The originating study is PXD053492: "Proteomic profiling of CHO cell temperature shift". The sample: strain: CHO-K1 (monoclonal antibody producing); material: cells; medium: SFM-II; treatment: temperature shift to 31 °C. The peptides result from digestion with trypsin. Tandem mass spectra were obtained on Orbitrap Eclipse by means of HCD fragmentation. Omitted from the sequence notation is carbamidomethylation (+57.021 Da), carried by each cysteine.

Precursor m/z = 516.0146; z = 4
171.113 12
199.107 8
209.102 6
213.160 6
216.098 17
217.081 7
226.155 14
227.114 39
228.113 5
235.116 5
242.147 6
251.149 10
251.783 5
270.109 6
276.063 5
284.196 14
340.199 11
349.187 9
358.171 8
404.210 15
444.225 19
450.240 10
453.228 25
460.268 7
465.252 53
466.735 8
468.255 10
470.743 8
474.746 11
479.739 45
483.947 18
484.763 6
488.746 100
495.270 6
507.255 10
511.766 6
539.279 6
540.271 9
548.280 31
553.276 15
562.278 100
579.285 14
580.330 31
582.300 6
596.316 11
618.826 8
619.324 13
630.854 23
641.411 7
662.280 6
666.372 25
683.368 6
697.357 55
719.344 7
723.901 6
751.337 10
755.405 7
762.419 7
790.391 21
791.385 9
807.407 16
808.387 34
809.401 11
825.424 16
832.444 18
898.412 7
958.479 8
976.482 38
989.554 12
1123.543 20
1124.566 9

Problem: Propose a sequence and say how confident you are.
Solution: PKPHSEAGTAFIQTQQLHA
Est. probability: 99%

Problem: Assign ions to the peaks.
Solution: 488.746 b10++, 562.278 b11++, 697.357 y6, 479.739 b10-H2O++, 227.114 y2, 976.482 b10, 808.387 y7-NH3, 453.228 b9++, 1123.543 b11, 444.225 b9-H2O++, 825.424 y7, 807.407 y7-H2O, 404.210 y7-H2O++, 553.276 b11-H2O++, 226.155 b2, 579.285 y5-NH3, 340.199 y3, 596.316 y5, 468.255 y4, 251.149 internal LH, 349.187 y6++, 958.479 b10-H2O, 358.171 internal QTQ, 618.826 b12++, 460.268 b4, 217.081 internal SE, 511.766 precursor-NH3++++, 209.102 y2-H2O

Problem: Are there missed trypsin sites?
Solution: None.

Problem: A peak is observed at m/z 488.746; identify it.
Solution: The ion observed at m/z 488.746 is b10++. It represents the first 10 residues (PKPHSEAGTA), charge 2+.

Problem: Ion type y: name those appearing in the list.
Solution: y2, y3, y4, y5, y6 and y7.

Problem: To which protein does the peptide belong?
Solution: Pyruvate kinase (H671_4g13041, A0A098KXC0), residues 108 to 126 (not unique: other genes encoding it, 6).